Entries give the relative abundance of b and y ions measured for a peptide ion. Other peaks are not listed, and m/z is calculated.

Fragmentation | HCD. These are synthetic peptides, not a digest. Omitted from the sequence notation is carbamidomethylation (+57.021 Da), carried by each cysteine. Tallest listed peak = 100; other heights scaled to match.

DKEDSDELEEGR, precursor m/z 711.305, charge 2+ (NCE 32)
1178.481  100 (y10), 1049.438  71 (y9), 934.411  55 (y8), 847.379  24 (y7), 732.352  30 (y6)
653.792  32 (y11^2), 603.310  19 (y5), 490.226  18 (y4), 488.199  17 (b4), 373.172  38 (b3)
361.183  13 (y3), 244.129  34 (b2), 232.140  25 (y2), 175.119  11 (y1)

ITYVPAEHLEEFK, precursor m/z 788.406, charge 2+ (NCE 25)
1361.674  7 (y11), 1282.631  3 (b11), 1198.610  6 (y10), 1153.589  1 (b10), 1099.542  100 (y9)
1002.489  3 (y8), 931.452  2 (y7), 802.409  3 (y6), 731.864  8 (y12^2), 681.340  11 (y11^2)
665.350  1 (y5), 599.809  10 (y10^2), 552.266  2 (y4), 550.275  30 (y9^2), 477.271  19 (b4)
423.224  1 (y3), 378.202  30 (b3), 294.181  5 (y2), 215.139  8 (b2), 147.113  2 (y1)

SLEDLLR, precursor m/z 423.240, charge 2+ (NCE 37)
758.441  3 (y6), 645.357  100 (y5), 516.314  47 (y4), 401.287  80 (y3), 330.166  3 (b3)
288.203  17 (y2), 201.123  27 (b2), 175.119  65 (y1)

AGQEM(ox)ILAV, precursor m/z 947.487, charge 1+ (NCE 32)
830.408  18 (b8), 759.371  32 (b7), 646.286  87 (b6), 562.327  3 (y5), 533.202  100 (b5)
386.167  38 (b4), 257.124  37 (b3), 129.066  5 (b2)

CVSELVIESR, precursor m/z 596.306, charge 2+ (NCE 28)
1031.573  3 (y9), 932.505  100 (y8), 845.473  13 (y7), 716.430  19 (y6), 688.333  2 (b6)
603.346  25 (y5), 589.265  4 (b5), 504.278  19 (y4), 476.181  6 (b4), 391.194  9 (y3)
347.138  8 (b3), 262.151  9 (y2), 260.106  29 (b2), 175.119  2 (y1)

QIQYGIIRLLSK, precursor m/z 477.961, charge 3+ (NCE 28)
899.604  3 (y8), 729.498  5 (y6), 652.408  8 (y11^2), 643.385  5 (b11^2), 595.866  57 (y10^2)
531.837  100 (y9^2), 450.305  76 (y8^2), 421.795  5 (y7^2), 365.253  11 (y6^2), 242.150  8 (b2)
234.145  11 (y2), 147.113  8 (y1)

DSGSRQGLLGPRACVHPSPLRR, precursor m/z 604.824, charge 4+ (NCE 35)
846.423  30 (b16^2), 801.385  6 (b8), 777.894  20 (b15^2), 748.059  8 (b21^3), 728.360  12 (b14^2)
725.442  14 (y6), 723.399  2 (y12^2), 688.301  4 (b7), 638.692  6 (y17^3), 628.389  6 (y5)
625.980  8 (b18^3), 596.822  8 (y10^2), 564.618  6 (b16^3), 561.303  4 (y9^2), 541.357  22 (y4)
431.754  4 (y7^2), 363.224  100 (y6^2), 314.698  2 (y5^2), 271.182  14 (y4^2), 203.066  4 (b2)
175.119  54 (y1)

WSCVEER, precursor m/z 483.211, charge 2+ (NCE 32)
779.335  100 (y6), 692.303  59 (y5), 532.273  31 (y4), 433.204  26 (y3), 346.655  3 (y5^2)
304.162  27 (y2), 274.119  8 (b2), 175.119  17 (y1)

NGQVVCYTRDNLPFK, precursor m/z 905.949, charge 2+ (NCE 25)
1664.785  7 (b14), 1420.664  94 (b12), 1412.699  22 (y11), 1313.631  24 (y10), 1193.537  26 (b10)
1153.600  8 (y9), 990.537  8 (y8), 848.927  15 (y14^2), 820.417  8 (y13^2), 759.362  6 (b13^2)
710.836  14 (b12^2), 654.294  12 (b11^2), 618.361  24 (y5), 504.318  6 (y4), 498.267  7 (b5)
399.199  17 (b4), 391.234  100 (y3), 300.130  25 (b3), 147.113  11 (y1)

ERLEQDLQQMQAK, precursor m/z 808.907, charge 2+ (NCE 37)
1470.701  4 (b12), 1399.663  9 (b11), 1271.605  20 (b10), 1140.564  40 (b9), 1089.536  2 (y9)
1012.506  56 (b8), 961.477  3 (y8), 884.447  48 (b7), 846.450  7 (y7), 771.363  100 (b6)
744.385  3 (y12^2), 735.854  2 (b12^2), 733.366  3 (y6), 656.336  14 (b5), 636.306  4 (b10^2)
605.308  9 (y5), 570.786  14 (b9^2), 528.278  17 (b4), 506.757  10 (b8^2), 477.249  18 (y4)
442.727  11 (b7^2), 399.235  5 (b3), 386.185  7 (b6^2), 346.208  13 (y3), 286.151  9 (b2)
218.150  38 (y2), 147.113  25 (y1)

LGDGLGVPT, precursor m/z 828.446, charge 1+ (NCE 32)
709.388  2 (b8), 612.335  59 (b7), 513.267  42 (b6), 456.245  12 (b5), 343.161  67 (b4)
316.187  10 (y3), 286.140  42 (b3), 217.118  100 (y2), 171.113  15 (b2)

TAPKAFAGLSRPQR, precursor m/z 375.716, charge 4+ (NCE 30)
813.469  1 (y7), 664.383  1 (y12^2), 615.857  46 (y11^2), 551.809  100 (y10^2), 516.291  27 (y9^2)
466.937  1 (y13^3), 443.258  19 (y12^3), 442.757  17 (y8^2), 410.907  5 (y11^3), 407.238  22 (y7^2)
400.230  8 (y3), 378.727  4 (y6^2), 322.185  4 (y5^2), 175.119  15 (y1), 173.092  14 (b2)